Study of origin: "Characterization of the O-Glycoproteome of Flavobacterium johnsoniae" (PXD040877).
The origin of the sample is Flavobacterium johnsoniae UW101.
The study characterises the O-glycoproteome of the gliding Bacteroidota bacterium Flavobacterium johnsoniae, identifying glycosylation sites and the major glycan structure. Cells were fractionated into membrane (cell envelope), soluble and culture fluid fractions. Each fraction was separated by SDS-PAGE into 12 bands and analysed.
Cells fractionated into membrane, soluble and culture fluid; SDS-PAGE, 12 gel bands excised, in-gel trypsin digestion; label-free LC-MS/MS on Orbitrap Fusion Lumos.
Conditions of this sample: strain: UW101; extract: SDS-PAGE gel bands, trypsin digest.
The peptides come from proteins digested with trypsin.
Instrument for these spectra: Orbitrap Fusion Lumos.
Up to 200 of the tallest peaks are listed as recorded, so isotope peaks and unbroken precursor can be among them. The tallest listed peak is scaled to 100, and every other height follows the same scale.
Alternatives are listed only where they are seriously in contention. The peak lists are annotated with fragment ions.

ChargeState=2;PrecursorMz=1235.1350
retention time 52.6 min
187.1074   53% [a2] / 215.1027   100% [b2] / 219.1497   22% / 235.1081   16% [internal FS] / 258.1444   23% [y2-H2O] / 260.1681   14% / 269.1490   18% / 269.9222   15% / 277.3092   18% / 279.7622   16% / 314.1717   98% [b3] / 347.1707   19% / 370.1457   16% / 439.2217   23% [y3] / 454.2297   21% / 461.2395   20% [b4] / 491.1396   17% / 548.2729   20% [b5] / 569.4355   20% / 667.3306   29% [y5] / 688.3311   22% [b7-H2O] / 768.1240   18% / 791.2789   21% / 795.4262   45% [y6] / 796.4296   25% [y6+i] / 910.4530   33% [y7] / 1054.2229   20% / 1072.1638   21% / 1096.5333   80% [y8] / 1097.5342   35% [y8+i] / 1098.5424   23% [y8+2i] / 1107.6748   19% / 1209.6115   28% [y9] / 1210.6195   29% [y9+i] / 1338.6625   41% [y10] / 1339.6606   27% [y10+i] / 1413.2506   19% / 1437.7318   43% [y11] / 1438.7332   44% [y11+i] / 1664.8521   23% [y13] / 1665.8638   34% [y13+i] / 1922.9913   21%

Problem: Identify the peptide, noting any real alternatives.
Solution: DVVFSSAVNIVEIWDKDLYEK
How sure: 99%

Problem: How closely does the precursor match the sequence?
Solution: We calculate m/z 1235.1310, so the error is +3.2 ppm.

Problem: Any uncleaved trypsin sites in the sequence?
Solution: 1 skipped, after K16.

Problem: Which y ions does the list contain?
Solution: y3, y5, y6, y7, y8, y9, y10, y11 and y13.